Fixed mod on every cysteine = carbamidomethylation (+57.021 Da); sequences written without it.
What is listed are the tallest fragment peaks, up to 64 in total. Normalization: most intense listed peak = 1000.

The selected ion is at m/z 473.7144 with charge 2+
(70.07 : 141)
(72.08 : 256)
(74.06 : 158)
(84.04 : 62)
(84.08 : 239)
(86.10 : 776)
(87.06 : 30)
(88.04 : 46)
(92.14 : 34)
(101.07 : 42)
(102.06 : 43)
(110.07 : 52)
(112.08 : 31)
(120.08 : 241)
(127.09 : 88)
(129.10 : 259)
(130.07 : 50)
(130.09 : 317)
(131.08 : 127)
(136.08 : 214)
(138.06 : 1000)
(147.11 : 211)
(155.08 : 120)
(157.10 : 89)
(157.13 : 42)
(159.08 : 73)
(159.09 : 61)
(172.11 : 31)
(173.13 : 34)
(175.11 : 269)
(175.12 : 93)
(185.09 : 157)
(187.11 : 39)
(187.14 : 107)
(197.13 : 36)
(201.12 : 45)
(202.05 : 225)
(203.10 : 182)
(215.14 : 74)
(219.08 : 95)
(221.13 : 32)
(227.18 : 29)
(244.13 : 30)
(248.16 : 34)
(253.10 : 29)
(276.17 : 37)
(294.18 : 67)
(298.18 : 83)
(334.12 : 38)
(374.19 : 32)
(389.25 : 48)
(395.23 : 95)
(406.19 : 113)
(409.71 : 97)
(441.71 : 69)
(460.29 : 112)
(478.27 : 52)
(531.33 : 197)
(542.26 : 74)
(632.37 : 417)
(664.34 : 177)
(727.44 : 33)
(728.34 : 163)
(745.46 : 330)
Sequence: SMWM(+15.99)TFK, 90%
PTMs: oxidation on M4
Elemental formula: C43H63N9O11S2
Calculated mass: 945.4088 Da
Bonds covered: 5 of 6
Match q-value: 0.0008
Termini: one end was not made by the enzyme
Residues the ladder does not order: S1-M2
Assignments: 130.09: y1-NH3, 129.10: y1-H2O, 120.08: imm F, 84.08: imm K-NH3, 147.11: y1, 664.34: y5-CH4SO, 728.34: y5, 74.06: imm T, 219.08: b2, 395.23: y3, 542.26: y4, 441.71: parent-CH4SO++, 294.18: y2, 159.09: imm W, 478.27: y4-CH4SO

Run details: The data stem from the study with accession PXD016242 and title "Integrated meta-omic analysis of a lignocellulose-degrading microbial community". The sample: organism: SEM1b microbial consortium (Ruminiclostridium thermocellum, Coprothermobacter proteolyticus, Methanothermobacter thermautotrophicus and others); material: cells from culture; medium: spruce cellulose medium; time: 38 h. Protease: trypsin. Tandem mass spectra were obtained on Q Exactive by means of HCD fragmentation.